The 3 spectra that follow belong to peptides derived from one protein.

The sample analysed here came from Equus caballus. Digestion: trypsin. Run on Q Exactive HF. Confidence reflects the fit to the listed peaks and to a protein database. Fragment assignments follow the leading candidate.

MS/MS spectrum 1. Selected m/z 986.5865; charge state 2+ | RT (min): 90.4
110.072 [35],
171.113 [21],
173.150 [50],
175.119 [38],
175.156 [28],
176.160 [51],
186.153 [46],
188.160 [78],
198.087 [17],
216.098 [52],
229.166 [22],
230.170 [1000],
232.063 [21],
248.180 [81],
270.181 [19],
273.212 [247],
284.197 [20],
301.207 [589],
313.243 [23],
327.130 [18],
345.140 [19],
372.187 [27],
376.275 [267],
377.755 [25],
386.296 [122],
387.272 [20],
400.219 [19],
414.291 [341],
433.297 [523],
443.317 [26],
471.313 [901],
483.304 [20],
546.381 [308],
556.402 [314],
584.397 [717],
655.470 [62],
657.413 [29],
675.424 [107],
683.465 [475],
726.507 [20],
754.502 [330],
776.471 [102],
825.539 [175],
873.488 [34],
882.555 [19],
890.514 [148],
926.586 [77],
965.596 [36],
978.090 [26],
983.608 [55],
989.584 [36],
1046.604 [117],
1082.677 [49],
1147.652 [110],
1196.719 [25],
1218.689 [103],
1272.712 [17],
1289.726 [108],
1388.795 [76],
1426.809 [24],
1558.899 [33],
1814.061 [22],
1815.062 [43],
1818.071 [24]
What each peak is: 171.11 is int LG, 198.09 is int NT-H2O, 216.10 is int NT, 230.17 is whole tag, 270.18 is int GIV, 273.21 is a1, 284.20 is int LGI, 301.21 is b1, 327.13 is int NTE-H2O, 345.14 is int NTE, 372.19 is int TGVN, 376.28 is y1, 386.30 is a2, 414.29 is b2, 433.30 is y2, 443.32 is a3, 471.31 is b3, 546.38 is y3, 556.40 is a4, 584.40 is b4, 655.47 is a5, 657.41 is y4-H2O, 675.42 is y4, 683.47 is b5, 726.51 is a6, 754.50 is b6, 776.47 is y5, 825.54 is b7, 873.49 is y6-NH3, 890.51 is y6, 926.59 is b8, 965.60 is b9-H2O, 978.09 is prec-NH3(2+), 983.61 is b9, 989.58 is y7, 1046.60 is y8, 1082.68 is b10, 1147.65 is y9, 1196.72 is b11, 1218.69 is y10, 1289.73 is y11, 1388.80 is y12, 1426.81 is b13, 1558.90 is y14
What it could be:
1. (+229.16)-ALGIVAATGVNTEIGK(+229.16) (prob. 0.99)

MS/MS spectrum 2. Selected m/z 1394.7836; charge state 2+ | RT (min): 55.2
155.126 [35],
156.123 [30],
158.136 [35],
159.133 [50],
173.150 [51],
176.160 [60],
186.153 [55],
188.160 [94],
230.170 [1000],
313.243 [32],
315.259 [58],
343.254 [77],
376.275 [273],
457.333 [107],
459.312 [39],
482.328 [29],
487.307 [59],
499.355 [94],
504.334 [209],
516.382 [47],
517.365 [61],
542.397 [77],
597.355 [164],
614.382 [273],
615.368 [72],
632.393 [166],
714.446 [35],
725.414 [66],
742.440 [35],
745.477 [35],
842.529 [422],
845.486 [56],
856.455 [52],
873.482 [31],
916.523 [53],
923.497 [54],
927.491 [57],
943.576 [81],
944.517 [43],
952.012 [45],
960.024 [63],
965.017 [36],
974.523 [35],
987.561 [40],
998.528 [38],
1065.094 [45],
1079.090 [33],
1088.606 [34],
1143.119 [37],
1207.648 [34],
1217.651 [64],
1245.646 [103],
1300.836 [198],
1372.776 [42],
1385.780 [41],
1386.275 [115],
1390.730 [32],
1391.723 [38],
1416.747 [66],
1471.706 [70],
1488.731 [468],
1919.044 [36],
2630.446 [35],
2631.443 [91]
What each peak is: 230.17 is whole tag, 315.26 is a1, 343.25 is b1, 376.28 is y1, 459.31 is int K(+229.16)T, 482.33 is b2-NH3, 487.31 is y2-NH3, 499.36 is b2, 504.33 is y2, 597.36 is b3-NH3, 614.38 is b3, 615.37 is y3-NH3, 632.39 is y3, 714.45 is a4, 725.41 is b4-NH3, 742.44 is b4, 745.48 is y4, 842.53 is y5, 845.49 is a5, 856.46 is b5-NH3, 873.48 is b5, 916.52 is a6, 923.50 is b12(2+), 927.49 is b6-NH3, 943.58 is y6, 944.52 is b6, 965.02 is b13-H2O(2+), 998.53 is b7-NH3, 1079.09 is b15(2+), 1143.12 is b16(2+), 1217.65 is a9, 1245.65 is b9, 1300.84 is y7, 1385.78 is prec-H2O(2+), 1386.28 is prec-NH3(2+), 1471.71 is b11-NH3, 1488.73 is b11
What it could be:
1. (+229.16)-IRDQMAATEQDK(+229.16)TPLQQK(+229.16) (prob. 0.99)

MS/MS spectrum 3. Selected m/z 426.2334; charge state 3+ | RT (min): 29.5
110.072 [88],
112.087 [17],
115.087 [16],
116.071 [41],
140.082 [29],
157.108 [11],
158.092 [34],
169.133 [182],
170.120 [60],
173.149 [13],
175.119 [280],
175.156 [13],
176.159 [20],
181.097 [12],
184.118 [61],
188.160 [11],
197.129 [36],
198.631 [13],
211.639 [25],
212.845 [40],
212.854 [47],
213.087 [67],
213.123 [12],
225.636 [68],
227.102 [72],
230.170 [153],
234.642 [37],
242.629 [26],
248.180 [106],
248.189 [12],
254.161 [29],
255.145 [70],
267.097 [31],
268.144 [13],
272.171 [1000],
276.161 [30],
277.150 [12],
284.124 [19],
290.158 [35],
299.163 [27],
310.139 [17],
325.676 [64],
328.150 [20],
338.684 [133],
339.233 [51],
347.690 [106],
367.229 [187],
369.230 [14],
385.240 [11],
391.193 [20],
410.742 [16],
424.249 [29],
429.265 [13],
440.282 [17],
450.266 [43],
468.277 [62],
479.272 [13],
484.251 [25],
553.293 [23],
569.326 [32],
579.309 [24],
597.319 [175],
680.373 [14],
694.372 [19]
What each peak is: 110.07 is Imm-H, 112.09 is Imm-R-NH3, 157.11 is y1-H2O, 158.09 is y1-NH3, 169.13 is int PV-CO, 175.12 is y1, 184.12 is b1(2+), 197.13 is int PV, 213.09 is int PD, 225.64 is b2-H2O(2+), 227.10 is int EP, 230.17 is whole tag, 234.64 is b2(2+), 242.63 is y4(2+), 254.16 is y2-H2O, 255.15 is y2-NH3, 272.17 is y2, 290.16 is b3-H2O(2+), 299.16 is b3(2+), 310.14 is int PDP, 328.15 is int TEP, 338.68 is b4-H2O(2+), 339.23 is a1, 347.69 is b4(2+), 367.23 is b1, 440.28 is a2, 450.27 is b2-H2O, 468.28 is b2, 484.25 is y4, 569.33 is a3, 579.31 is b3-H2O, 597.32 is b3, 680.37 is y6, 694.37 is b4
What it could be:
1. (+229.16)-HTEPVPDPR (prob. 0.99)

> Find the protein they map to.
Calcium-transporting ATPase (ATP2A1, A0A5F5PZQ9).

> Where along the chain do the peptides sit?
HTEPVPDPR (190-198), ALGIVAATGVNTEIGK (219-234), IRDQMAATEQDKTPLQQK (235-252).

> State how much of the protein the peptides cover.
The peptides cover 43 of the 1000 residues, i.e. 4%.